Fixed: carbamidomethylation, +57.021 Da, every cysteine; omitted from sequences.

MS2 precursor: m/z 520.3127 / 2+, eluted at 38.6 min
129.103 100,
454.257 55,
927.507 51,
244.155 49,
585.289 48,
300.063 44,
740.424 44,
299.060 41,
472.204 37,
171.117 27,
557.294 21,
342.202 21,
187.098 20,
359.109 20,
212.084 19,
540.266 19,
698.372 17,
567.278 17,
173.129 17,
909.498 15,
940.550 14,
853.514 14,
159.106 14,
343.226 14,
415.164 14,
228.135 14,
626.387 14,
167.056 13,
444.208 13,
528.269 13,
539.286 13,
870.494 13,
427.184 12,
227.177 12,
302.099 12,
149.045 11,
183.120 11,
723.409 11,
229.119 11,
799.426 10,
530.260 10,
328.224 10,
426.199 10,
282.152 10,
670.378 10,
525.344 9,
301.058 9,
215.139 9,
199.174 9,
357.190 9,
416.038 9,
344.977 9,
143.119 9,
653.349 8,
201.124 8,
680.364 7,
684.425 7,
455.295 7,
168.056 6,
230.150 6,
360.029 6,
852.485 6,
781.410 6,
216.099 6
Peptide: VSINTAPLPK
Chance of being right: 90%
Modifications: none
Molecular formula: C47H82N12O14
Monoisotopic mass: 1038.6073 Da
Precursor error: +3.4 ppm
Bonds covered: 5 of 9
Species: Brucella abortus
Neutral mass: 1038.611 Da
Residues whose order the peaks leave open: A6-K10
What each peak is: 129.103 y1-H2O, 740.424 y7, 940.550 y9, 853.514 y8, 626.387 y6, 723.409 y7-NH3, 525.344 y5

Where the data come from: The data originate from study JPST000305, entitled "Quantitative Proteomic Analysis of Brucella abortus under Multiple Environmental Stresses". The sample derives from Brucella abortus. Recorded for this sample: strain: 104-M; material: cells. Digestion protease: trypsin. Data were collected on Q Exactive.